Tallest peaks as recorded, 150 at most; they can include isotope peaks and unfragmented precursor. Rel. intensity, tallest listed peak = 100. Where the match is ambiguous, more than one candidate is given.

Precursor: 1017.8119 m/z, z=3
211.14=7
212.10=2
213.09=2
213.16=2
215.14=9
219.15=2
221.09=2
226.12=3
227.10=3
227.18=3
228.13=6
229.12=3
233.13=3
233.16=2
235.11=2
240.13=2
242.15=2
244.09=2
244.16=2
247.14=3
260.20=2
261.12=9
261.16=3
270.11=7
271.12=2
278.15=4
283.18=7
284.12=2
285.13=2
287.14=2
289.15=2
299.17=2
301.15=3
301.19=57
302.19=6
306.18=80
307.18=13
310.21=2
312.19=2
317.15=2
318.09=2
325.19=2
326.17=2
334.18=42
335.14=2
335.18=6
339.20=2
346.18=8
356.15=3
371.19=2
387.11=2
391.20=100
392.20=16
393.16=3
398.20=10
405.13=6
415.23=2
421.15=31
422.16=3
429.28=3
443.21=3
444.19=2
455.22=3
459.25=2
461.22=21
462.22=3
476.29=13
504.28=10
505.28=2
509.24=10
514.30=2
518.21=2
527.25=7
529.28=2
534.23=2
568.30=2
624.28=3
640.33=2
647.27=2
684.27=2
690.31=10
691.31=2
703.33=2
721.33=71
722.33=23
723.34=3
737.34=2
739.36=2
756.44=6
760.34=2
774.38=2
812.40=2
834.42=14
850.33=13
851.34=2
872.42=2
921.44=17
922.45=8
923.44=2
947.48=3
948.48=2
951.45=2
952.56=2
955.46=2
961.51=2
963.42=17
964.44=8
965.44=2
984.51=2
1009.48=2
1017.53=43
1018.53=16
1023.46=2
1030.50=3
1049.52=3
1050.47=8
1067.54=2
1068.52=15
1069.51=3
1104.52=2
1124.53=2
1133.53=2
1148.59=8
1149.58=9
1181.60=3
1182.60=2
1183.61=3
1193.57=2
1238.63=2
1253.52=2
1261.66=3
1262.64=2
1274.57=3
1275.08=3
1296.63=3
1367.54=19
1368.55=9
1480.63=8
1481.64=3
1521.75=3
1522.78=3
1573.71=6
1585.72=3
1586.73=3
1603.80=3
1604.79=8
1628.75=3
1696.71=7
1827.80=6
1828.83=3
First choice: (+57.02)-YLGIPGDKEYC(+57.02)ISSDDLFSLPYC(+57.02)PGK
Confidence: moderate
Neutral mass: 3050.414 Da
Labelled peaks: int. IP = 211.14, b1 = 221.09, int. DL = 229.12, int. PY-CO = 233.13, int. LF-CO = 233.16, int. FS = 235.11, int. PY = 261.12, int. LF = 261.16, int. PGD = 270.11, y3-H2O = 283.18, int. GDK = 301.15, y3 = 301.19, y3 M+1 = 302.19, a2 = 306.18, a2 M+1 = 307.18, int. SDD = 318.09, int. GIPG = 325.19, b2 = 334.18, b2 M+1 = 335.18, b3 = 391.20, b3 M+1 = 392.20, int. PGDK = 398.20, int. SSDD = 405.13, int. PYC(+57.02) = 421.15, int. PYC(+57.02) M+1 = 422.16, y4-H2O = 443.21, y4-NH3 = 444.19, y4 = 461.22, y4 M+1 = 462.22, a4 = 476.29, b4 = 504.28, b4 M+1 = 505.28, int. PYC(+57.02)P = 518.21, int. PGDKE = 527.25, y5 = 624.28, int. PGDKEY = 690.31, y6 = 721.33, y6 M+1 = 722.33, y6 M+2 = 723.34, y7 = 834.42, y8 = 921.44, y8 M+1 = 922.45, y9 = 1068.52, y9 M+1 = 1069.51, y10 = 1181.60, y10 M+1 = 1182.60, y10 M+2 = 1183.61, y22^2 = 1274.57, y22^2 M+1 = 1275.08, y11 = 1296.63, y14 = 1585.72, y14 M+1 = 1586.73

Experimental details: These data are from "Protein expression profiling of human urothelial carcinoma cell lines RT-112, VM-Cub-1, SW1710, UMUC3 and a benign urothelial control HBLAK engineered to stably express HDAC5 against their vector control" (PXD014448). Organism of origin: Homo sapiens. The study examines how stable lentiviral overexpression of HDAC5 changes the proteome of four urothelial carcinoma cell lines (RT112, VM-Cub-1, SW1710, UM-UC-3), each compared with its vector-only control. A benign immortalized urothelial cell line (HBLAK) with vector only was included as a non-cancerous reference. Conditions of this sample: strain: UM-UC-3; material: cultured cells; genotype: HDAC5 overexpression (lentiviral); health: urothelial carcinoma; medium: DMEM GlutaMAX with 10% fetal calf serum. Digested with trypsin. Instrument: Q Exactive (fragmentation by HCD).